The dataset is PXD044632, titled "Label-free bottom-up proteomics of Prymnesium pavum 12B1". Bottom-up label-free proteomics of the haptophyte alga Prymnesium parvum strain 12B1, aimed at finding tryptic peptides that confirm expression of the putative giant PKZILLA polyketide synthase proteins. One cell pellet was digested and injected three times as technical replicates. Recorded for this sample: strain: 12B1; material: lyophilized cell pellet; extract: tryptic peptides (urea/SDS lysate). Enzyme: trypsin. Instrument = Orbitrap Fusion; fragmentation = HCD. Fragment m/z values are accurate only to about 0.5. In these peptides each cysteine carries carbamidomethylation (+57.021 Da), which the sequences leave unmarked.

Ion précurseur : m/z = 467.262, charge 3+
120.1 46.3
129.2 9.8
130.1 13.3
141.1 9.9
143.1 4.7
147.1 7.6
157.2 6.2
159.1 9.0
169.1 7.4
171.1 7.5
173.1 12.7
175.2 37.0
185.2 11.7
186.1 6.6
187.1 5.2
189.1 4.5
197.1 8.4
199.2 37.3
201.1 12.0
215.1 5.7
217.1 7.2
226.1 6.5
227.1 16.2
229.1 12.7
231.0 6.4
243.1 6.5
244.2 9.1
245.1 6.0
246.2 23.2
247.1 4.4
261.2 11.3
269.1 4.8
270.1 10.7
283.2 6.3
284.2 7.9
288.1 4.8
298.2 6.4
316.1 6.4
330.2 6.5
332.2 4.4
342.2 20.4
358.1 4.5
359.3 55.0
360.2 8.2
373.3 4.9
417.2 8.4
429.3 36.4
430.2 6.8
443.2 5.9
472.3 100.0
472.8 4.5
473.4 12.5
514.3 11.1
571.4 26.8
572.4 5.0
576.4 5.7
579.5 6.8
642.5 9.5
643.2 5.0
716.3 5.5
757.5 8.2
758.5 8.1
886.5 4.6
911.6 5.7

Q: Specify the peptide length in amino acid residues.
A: Length: 13 residues.

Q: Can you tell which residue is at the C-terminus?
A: R, that is, arginine.

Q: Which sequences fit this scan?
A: LLDTAEDAVLLAR
Confidence in the match: 0.99
Also possible: nothing close

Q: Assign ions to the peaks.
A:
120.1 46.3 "?"
129.2 9.8 "?"
130.1 13.3 "?"
141.1 9.9 "?"
143.1 4.7 "?"
147.1 7.6 "?"
157.2 6.2 "y1-H2O"
159.1 9.0 "?"
169.1 7.4 "?"
171.1 7.5 "?"
173.1 12.7 "?"
175.2 37.0 "y1"
185.2 11.7 "?"
186.1 6.6 "?"
187.1 5.2 "?"
189.1 4.5 "?"
197.1 8.4 "?"
199.2 37.3 "a2"
201.1 12.0 "?"
215.1 5.7 "?"
217.1 7.2 "?"
226.1 6.5 "?"
227.1 16.2 "b2"
229.1 12.7 "y2-NH3"
231.0 6.4 "?"
243.1 6.5 "?"
244.2 9.1 "?"
245.1 6.0 "?"
246.2 23.2 "y2"
247.1 4.4 "?"
261.2 11.3 "?"
269.1 4.8 "?"
270.1 10.7 "?"
283.2 6.3 "?"
284.2 7.9 "?"
288.1 4.8 "?"
298.2 6.4 "?"
316.1 6.4 "?"
330.2 6.5 "?"
332.2 4.4 "?"
342.2 20.4 "b3"
358.1 4.5 "?"
359.3 55.0 "y3"
360.2 8.2 "y3 isotope"
373.3 4.9 "?"
417.2 8.4 "?"
429.3 36.4 "?"
430.2 6.8 "?"
443.2 5.9 "b4"
472.3 100.0 "y4"
472.8 4.5 "?"
473.4 12.5 "?"
514.3 11.1 "b5"
571.4 26.8 "y5"
572.4 5.0 "y5 isotope"
576.4 5.7 "?"
579.5 6.8 "?"
642.5 9.5 "y6"
643.2 5.0 "?"
716.3 5.5 "?"
757.5 8.2 "y7"
758.5 8.1 "?"
886.5 4.6 "y8"
911.6 5.7 "?"

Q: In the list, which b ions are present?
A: b2, b3, b4 and b5.

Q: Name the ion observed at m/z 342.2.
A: The annotation at m/z 342.2 is b3, which stands for the first 3 residues (LLD), charge 1+.

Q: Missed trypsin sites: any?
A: No missed sites.